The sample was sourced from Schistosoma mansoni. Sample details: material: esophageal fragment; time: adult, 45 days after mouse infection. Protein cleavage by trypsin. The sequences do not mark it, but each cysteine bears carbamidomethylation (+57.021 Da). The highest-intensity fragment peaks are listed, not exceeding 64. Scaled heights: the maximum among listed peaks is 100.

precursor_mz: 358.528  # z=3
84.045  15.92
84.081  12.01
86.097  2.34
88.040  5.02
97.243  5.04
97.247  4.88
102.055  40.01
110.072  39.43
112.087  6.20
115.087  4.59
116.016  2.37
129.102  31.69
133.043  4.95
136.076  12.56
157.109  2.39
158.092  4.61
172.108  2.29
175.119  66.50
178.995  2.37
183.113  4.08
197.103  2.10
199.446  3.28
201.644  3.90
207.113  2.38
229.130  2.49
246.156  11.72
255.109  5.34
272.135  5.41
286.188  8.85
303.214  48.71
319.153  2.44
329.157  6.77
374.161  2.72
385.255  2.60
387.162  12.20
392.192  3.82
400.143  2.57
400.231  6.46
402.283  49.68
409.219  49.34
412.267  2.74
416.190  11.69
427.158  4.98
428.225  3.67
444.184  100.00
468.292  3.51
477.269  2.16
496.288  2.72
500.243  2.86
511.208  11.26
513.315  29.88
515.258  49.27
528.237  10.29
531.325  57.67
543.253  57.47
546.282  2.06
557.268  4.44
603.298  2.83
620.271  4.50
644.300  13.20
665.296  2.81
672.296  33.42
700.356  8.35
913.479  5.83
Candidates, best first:
  DRDGVEVKR, 99%
Modified residues: none; Molecular formula: C43H76N16O16; Theoretical neutral mass: 1072.5625 Da; Matched intensity: 71%; Backbone bonds with an ion: 7 of 8; Precursor neutral mass: 1072.562 Da
Explained peaks:
84.045  15.92 "imm E-18"
84.081  12.01 "imm K-17"
86.097  2.34 "unknown"
88.040  5.02 "a1"
97.243  5.04 "unknown"
97.247  4.88 "unknown"
102.055  40.01 "imm E"
110.072  39.43 "unknown"
112.087  6.20 "imm R-17"
115.087  4.59 "unknown"
116.016  2.37 "unknown"
129.102  31.69 "unknown"
133.043  4.95 "unknown"
136.076  12.56 "unknown"
157.109  2.39 "y1-18"
158.092  4.61 "y1-17"
172.108  2.29 "unknown"
175.119  66.50 "y1"
178.995  2.37 "unknown"
183.113  4.08 "unknown"
197.103  2.10 "unknown"
199.446  3.28 "unknown"
201.644  3.90 "y3(2+)"
207.113  2.38 "unknown"
229.130  2.49 "unknown"
246.156  11.72 "unknown"
255.109  5.34 "b2-17"
272.135  5.41 "b2"
286.188  8.85 "y2-17"
303.214  48.71 "y2"
319.153  2.44 "unknown"
329.157  6.77 "internal RDG"
374.161  2.72 "unknown"
385.255  2.60 "y3-17"
387.162  12.20 "b3"
392.192  3.82 "unknown"
400.143  2.57 "unknown"
400.231  6.46 "unknown"
402.283  49.68 "y3"
409.219  49.34 "unknown"
412.267  2.74 "unknown"
416.190  11.69 "a4"
427.158  4.98 "b4-17"
428.225  3.67 "internal RDGV"
444.184  100.00 "b4"
468.292  3.51 "unknown"
477.269  2.16 "unknown"
496.288  2.72 "unknown"
500.243  2.86 "unknown"
511.208  11.26 "unknown"
513.315  29.88 "y4-18"
515.258  49.27 "a5"
528.237  10.29 "unknown"
531.325  57.67 "y4"
543.253  57.47 "b5"
546.282  2.06 "unknown"
557.268  4.44 "unknown"
603.298  2.83 "unknown"
620.271  4.50 "unknown"
644.300  13.20 "a6"
665.296  2.81 "unknown"
672.296  33.42 "b6"
700.356  8.35 "unknown"
913.479  5.83 "unknown"